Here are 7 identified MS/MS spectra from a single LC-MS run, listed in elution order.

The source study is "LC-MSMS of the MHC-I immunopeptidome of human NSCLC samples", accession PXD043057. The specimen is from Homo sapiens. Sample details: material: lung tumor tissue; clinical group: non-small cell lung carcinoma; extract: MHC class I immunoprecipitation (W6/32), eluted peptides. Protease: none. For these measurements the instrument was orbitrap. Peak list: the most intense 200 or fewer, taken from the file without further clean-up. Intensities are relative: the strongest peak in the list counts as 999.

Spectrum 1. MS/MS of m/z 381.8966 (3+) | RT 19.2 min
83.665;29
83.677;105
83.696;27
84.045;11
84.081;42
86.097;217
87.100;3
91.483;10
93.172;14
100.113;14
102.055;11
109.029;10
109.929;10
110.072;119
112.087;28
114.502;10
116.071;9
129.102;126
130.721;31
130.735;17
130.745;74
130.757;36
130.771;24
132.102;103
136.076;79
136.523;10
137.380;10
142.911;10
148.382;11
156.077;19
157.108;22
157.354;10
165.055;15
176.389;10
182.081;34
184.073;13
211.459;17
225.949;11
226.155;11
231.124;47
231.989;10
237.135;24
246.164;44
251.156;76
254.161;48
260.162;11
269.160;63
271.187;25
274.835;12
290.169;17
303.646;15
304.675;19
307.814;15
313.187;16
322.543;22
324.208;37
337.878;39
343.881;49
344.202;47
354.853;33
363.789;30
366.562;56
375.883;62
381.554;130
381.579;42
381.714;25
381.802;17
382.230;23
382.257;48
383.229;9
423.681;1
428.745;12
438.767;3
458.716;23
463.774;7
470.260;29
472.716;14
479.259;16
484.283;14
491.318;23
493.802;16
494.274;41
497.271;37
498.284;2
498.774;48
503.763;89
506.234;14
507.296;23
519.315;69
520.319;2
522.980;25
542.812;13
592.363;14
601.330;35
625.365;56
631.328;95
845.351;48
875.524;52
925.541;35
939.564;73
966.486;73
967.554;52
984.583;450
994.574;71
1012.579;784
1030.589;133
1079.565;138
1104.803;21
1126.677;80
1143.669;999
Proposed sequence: RPKHKEVHL (near certain)
Monoisotopic mass: 1142.6673 Da | Stretches of unproven order: R1-P2, K3-H4, E6-V7
Labelled peaks:
84.045: immonium E-H2O
84.081: immonium K-NH3
86.097: immonium L/I
87.100: immonium L/I iso1
102.055: immonium E
110.072: immonium H
112.087: immonium R-NH3
132.102: y1
237.135: b2-NH3
251.156: b4-H2O^2
254.161: b2
260.162: b4^2
269.160: y2
304.675: y5-NH3^2
313.187: y5^2
324.208: b5^2
479.259: y4-H2O
491.318: a4
494.274: int(HKEV)
497.271: y4
498.284: b8-NH3^2
519.315: b4
520.319: b4 iso1
625.365: y5
875.524: b7
984.583: a8
994.574: b8-H2O
1012.579: b8
1143.669: precursor

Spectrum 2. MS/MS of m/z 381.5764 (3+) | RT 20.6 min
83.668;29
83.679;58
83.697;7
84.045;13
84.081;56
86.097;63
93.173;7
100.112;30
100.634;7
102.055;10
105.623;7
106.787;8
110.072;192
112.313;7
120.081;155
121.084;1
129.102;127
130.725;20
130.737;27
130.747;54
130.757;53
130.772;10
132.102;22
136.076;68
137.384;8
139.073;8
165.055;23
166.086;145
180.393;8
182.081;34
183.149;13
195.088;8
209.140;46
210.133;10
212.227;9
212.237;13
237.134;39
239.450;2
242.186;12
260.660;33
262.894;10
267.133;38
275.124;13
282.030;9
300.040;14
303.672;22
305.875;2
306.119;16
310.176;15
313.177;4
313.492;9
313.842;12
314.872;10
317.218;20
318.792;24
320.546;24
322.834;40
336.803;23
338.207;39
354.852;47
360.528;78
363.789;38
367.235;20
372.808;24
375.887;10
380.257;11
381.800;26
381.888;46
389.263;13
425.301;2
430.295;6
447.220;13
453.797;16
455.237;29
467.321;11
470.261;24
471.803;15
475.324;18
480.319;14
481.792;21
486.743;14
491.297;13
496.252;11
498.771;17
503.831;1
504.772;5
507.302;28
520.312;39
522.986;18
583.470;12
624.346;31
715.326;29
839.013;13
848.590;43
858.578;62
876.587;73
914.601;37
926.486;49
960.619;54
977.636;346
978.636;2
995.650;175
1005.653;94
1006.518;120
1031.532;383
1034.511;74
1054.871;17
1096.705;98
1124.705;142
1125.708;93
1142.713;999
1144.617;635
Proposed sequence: HVKRKKVTF (near certain)
Monoisotopic mass: 1141.7084 Da | Stretches of unproven order: K3-K6
Labelled peaks:
84.081: immonium K-NH3
110.072: immonium H
120.081: immonium F
121.084: immonium F iso1
166.086: y1
209.140: a2
237.134: b2
267.133: y2
389.263: b6^2
453.797: y7^2
480.319: b8-H2O^2
848.590: a7
858.578: b7-H2O
876.587: b7
977.636: b8
978.636: b8 iso1
1005.653: y8
1142.713: precursor

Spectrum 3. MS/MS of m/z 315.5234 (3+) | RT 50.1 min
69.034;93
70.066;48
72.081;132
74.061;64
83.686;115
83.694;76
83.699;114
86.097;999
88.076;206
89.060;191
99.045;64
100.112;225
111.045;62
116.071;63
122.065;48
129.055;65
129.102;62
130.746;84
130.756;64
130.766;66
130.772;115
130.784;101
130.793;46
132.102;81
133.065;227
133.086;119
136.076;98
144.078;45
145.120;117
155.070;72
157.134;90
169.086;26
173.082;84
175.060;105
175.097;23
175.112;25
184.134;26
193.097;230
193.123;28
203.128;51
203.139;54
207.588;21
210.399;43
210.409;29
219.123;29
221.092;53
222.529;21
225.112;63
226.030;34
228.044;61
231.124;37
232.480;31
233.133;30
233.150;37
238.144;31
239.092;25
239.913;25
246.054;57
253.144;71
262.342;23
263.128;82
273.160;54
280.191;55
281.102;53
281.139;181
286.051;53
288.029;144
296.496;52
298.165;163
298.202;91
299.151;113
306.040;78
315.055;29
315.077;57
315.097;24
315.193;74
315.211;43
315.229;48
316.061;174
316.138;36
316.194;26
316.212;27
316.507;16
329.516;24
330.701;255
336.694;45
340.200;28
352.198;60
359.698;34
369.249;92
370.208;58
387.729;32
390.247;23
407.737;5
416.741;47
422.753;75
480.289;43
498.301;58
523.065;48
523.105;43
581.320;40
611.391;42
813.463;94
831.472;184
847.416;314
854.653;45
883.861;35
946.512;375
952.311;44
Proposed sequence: LGYLKHTL (near certain)
Monoisotopic mass: 943.5491 Da | Stretches of unproven order: none
Labelled peaks:
74.061: immonium T
86.097: immonium L/I
132.102: y1
136.076: immonium Y
233.150: y2
352.198: y3-H2O
370.208: y3
387.729: y6^2
480.289: y4-H2O
498.301: y4
611.391: y5
813.463: b7
831.472: y7

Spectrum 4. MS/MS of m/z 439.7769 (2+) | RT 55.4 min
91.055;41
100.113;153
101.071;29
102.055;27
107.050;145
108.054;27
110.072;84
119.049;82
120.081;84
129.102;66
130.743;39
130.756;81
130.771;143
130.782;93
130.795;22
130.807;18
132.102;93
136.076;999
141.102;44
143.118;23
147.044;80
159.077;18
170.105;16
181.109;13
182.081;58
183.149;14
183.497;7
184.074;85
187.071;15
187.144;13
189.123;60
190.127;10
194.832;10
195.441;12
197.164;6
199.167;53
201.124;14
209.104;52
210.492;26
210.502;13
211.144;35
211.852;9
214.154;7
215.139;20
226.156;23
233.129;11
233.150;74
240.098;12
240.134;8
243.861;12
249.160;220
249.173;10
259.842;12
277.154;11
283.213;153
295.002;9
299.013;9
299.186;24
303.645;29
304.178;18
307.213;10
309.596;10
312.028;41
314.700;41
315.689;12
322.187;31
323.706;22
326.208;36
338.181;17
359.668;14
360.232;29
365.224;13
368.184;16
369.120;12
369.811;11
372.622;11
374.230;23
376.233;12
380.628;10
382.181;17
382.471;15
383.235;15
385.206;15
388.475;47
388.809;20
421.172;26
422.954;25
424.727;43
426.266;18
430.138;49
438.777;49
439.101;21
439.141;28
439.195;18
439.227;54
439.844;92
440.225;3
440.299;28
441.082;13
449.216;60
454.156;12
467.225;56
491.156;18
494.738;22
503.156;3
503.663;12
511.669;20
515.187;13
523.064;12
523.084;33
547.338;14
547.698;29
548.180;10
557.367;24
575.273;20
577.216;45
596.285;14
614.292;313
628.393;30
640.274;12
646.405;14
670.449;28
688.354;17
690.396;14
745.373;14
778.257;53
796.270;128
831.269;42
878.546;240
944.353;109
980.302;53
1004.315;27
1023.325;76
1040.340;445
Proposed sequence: HALPKVTL (very likely)
Monoisotopic mass: 877.5385 Da | Stretches of unproven order: H1-A2, P4-K5
Labelled peaks:
110.072: immonium H
132.102: y1
181.109: a2
209.104: b2
215.139: y2-H2O
233.150: y2
304.178: b3-H2O
314.700: b6-H2O^2
322.187: b3
323.706: b6^2
365.224: b7-H2O^2
374.230: b7^2
547.338: b5
557.367: y5
628.393: b6-H2O
646.405: b6
670.449: y6
878.546: precursor

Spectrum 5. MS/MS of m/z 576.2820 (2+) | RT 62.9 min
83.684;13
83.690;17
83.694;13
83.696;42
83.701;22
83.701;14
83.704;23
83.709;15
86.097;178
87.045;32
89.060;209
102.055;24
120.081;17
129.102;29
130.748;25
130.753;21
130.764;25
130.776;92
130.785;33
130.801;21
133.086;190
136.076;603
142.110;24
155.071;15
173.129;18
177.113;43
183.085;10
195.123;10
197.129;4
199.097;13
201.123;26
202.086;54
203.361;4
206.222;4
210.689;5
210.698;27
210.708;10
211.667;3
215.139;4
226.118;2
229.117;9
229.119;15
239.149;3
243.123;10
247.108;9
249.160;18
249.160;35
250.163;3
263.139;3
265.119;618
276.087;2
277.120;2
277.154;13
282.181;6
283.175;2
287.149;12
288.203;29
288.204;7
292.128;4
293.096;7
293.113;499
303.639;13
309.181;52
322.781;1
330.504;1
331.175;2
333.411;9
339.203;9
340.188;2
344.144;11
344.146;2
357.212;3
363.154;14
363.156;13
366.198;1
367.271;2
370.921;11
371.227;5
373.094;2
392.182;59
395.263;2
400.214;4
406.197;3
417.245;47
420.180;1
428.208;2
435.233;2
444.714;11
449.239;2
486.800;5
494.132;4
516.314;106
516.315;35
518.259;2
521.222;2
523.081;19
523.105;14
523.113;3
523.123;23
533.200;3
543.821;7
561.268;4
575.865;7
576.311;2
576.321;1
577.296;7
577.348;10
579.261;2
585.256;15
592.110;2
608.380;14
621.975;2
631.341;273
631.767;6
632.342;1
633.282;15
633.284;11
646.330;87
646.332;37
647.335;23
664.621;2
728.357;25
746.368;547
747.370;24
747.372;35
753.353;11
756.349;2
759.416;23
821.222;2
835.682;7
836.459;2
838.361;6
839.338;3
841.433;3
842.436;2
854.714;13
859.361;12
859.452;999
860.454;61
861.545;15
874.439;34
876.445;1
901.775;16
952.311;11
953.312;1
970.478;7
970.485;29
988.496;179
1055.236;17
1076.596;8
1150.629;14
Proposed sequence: YEIDDVERL (near certain)
Monoisotopic mass: 1150.5506 Da | Stretches of unproven order: R8-L9
Labelled peaks:
86.097: immonium L/I
102.055: immonium E
136.076: immonium Y
201.123: int(ID-CO)
229.119: int(ID)
265.119: a2
288.203: y2
293.113: b2
344.144: int(IDD)
406.197: b3
417.245: y3
516.314: y4
521.222: b4
631.341: y5
632.342: y5 iso1
728.357: y6-H2O
746.368: y6
747.370: y6 iso1
747.372: y6 iso1
859.452: y7
860.454: y7 iso1
970.485: y8-H2O
988.496: y8

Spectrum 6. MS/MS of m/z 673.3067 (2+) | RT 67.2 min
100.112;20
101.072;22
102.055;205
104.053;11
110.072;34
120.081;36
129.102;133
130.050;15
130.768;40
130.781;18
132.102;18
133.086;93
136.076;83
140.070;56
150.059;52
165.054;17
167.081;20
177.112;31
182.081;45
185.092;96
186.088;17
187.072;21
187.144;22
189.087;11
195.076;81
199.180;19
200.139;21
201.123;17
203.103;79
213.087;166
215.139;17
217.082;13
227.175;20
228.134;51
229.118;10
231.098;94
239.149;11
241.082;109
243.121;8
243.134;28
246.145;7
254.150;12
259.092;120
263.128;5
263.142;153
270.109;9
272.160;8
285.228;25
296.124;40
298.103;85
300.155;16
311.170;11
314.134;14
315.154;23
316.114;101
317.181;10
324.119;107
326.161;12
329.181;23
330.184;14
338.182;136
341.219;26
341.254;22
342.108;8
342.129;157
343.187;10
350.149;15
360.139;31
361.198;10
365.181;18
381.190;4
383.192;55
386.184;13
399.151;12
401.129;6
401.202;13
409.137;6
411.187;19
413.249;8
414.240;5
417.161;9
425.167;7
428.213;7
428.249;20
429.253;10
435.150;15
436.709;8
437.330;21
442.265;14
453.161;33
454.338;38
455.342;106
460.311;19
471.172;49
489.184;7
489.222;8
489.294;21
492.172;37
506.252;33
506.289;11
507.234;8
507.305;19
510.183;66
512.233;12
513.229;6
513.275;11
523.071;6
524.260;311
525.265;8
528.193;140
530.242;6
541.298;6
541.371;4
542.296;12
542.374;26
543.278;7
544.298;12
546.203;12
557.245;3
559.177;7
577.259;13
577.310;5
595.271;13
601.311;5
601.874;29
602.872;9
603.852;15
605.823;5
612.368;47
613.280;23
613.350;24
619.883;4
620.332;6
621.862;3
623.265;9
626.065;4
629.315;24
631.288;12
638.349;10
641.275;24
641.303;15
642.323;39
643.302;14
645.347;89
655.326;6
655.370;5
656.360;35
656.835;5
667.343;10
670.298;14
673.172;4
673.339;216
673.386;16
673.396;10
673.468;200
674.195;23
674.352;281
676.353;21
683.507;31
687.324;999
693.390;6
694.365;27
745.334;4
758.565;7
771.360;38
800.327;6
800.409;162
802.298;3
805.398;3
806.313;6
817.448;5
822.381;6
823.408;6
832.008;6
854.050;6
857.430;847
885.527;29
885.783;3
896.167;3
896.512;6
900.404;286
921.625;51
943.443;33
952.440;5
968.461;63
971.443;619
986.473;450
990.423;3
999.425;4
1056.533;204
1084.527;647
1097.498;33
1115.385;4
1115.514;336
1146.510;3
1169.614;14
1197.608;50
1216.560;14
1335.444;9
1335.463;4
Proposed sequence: ETEEGIYWRY (near certain)
Monoisotopic mass: 1344.5986 Da | Stretches of unproven order: none
Labelled peaks:
102.055: a1
136.076: immonium Y
182.081: y1
187.072: int(EG)
203.103: a2
213.087: b2-H2O
231.098: b2
241.082: int(EE-H2O)
259.092: int(EE)
298.103: int(EEG-H2O)
300.155: int(EGI)
316.114: int(EEG)
338.182: y2
342.129: b3-H2O
343.187: int(WR)
350.149: int(YW)
360.139: b3
417.161: int(TEEG)
471.172: b4-H2O
489.184: b4
506.252: y3-H2O
507.234: y3-NH3
524.260: y3
525.265: y3 iso1
528.193: b5-H2O
546.203: b5
641.275: b6-H2O
670.298: y4-NH3
687.324: y4
800.409: y5
857.430: y6
968.461: y7-H2O
986.473: y7
990.423: b8-H2O
1097.498: y8-H2O
1115.514: y8
1146.510: b9-H2O
1216.560: y9

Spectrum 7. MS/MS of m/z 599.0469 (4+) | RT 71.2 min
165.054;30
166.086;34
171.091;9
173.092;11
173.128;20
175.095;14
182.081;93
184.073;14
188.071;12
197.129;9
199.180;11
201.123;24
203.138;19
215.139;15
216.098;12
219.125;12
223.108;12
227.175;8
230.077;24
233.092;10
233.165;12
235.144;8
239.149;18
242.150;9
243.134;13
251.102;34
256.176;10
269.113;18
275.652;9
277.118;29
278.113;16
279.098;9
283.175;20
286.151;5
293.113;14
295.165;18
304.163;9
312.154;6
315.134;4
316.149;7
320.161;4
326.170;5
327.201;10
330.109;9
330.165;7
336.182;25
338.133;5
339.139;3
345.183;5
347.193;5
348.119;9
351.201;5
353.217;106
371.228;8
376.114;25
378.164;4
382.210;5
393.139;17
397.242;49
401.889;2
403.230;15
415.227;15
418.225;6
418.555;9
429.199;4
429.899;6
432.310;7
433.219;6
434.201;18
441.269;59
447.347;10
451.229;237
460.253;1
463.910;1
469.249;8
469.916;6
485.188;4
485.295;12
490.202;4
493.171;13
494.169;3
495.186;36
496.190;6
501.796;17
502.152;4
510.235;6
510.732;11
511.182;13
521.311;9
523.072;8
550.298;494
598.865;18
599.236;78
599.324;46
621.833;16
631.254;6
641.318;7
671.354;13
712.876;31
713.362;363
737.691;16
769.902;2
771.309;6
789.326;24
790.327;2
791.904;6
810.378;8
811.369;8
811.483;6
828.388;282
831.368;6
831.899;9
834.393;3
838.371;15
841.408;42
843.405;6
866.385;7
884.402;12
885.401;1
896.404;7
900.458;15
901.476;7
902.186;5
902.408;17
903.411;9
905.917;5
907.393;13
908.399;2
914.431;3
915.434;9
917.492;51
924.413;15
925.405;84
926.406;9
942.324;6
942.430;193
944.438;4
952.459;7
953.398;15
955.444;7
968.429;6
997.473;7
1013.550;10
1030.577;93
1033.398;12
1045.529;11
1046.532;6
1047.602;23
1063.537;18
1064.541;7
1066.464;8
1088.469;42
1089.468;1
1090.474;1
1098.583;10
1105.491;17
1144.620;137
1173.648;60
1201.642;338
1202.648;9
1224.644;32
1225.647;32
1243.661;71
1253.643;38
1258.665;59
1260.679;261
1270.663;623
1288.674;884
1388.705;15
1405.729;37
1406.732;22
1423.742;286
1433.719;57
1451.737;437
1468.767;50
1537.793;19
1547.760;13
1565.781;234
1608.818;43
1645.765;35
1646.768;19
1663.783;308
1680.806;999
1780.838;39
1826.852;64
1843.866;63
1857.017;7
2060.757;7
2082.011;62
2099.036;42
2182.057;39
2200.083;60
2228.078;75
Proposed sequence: SGVRRDVFLNGSYNDYVREF (near certain)
Monoisotopic mass: 2392.1560 Da | Stretches of unproven order: S1-R4, R5-D6, V7-F8
Labelled peaks:
166.086: y1
223.108: int(SY-CO)
230.077: int(ND)
233.092: int(SY-H2O)
251.102: int(SY)
256.176: int(VR)
275.652: y4^2
277.118: y2-H2O
278.113: int(YN)
279.098: int(DY)
286.151: int(RE)
336.182: b6^2
378.164: int(DYV)
382.210: b10^3
393.139: int(YND)
433.219: y3-H2O
434.201: y3-NH3
451.229: y3
550.298: y4
671.354: b6
713.362: y5
810.378: y6-H2O
828.388: y6
831.899: b15-H2O^2
917.492: b8
924.413: y7-H2O
925.405: y7-NH3
926.406: y7-NH3 iso1
942.430: y7
997.473: y16^2
1013.550: b9-NH3
1030.577: b9
1088.469: y8-NH3
1089.468: y8-NH3 iso1
1105.491: y8
1144.620: b10
1173.648: a11
1201.642: b11
1202.648: b11 iso1
1260.679: a12
1270.663: b12-H2O
1288.674: b12
1423.742: a13
1433.719: b13-H2O
1451.737: b13
1537.793: a14
1547.760: b14-H2O
1565.781: b14
1663.783: b15-NH3
1680.806: b15
1826.852: b16-NH3
1843.866: b16
2082.011: b18-NH3
2099.036: b18
2200.083: a19
2228.078: b19